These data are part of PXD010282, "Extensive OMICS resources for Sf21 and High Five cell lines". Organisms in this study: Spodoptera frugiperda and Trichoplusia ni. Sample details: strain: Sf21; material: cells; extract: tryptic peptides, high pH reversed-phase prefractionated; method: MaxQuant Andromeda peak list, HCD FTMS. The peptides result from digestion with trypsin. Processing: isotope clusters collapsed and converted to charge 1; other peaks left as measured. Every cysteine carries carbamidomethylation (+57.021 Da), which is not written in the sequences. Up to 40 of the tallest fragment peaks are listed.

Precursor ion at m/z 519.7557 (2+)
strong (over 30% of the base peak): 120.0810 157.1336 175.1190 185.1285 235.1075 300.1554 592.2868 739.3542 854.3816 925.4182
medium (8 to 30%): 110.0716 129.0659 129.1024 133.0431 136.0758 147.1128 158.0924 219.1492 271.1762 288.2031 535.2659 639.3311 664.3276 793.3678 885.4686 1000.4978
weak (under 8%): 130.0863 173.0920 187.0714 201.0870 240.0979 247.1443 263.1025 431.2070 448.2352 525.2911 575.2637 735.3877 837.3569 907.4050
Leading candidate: LADFGSCLR
Chance of being right: 99%
Mods: only the fixed ones; Elemental formula: C44H71N13O14S; Calculated monoisotopic mass: 1037.4964 Da; Precursor error: +0.4 ppm; Bonds covered: 8 of 8; Order not fixed by the main ion series: none
Matched peaks: 120.08 Imm-F, 133.04 Imm-C(cam), 157.13 a2, 158.09 y1-NH3, 175.12 y1, 185.13 b2, 187.07 internal-AD, 235.11 internal-DF-CO, 263.10 internal-DF, 271.18 y2-NH3, 288.20 y2, 300.16 b3, 431.21 y3-NH3, 448.24 y3, 535.27 y4, 575.26 y5-NH3, 592.29 y5, 739.35 y6, 837.36 y7-NH3, 854.38 y7, 907.41 y8-H2O, 925.42 y8